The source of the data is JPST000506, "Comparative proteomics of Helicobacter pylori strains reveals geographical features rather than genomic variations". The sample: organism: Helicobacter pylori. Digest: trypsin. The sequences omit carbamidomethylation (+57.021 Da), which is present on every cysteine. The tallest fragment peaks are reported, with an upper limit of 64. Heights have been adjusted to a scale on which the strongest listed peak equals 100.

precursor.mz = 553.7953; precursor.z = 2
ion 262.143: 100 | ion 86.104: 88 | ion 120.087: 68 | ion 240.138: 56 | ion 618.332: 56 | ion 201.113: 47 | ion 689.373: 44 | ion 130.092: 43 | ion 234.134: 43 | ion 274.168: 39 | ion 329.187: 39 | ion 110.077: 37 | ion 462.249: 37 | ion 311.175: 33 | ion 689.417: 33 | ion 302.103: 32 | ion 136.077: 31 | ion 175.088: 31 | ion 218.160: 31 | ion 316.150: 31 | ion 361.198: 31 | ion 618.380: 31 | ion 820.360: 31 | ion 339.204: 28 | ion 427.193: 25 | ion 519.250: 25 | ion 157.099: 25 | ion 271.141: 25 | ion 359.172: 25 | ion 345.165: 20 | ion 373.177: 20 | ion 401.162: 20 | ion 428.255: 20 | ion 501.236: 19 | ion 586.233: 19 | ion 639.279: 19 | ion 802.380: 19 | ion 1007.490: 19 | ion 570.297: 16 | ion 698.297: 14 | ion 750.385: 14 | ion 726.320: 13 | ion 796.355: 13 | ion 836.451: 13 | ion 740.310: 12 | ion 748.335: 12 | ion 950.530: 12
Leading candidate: VGNFAGVTVDK
Confidence in the match: 0.99
Precursor mass error: -0.7 ppm; Explained intensity: 17%; From protein: Fe(2+) transporter FeoB (feoB, O25396); Location: 30-40; Protein's organism: Helicobacter pylori; Observed mass: 1105.576 Da; Stretches of unproven order: V1-G2, A5-V7, T8-V9, D10-K11
Identified fragments: b2 at 157.099 | y2 at 262.143 | b3 at 271.141 | y4 at 462.249 | y7 at 689.373 | y8 at 836.451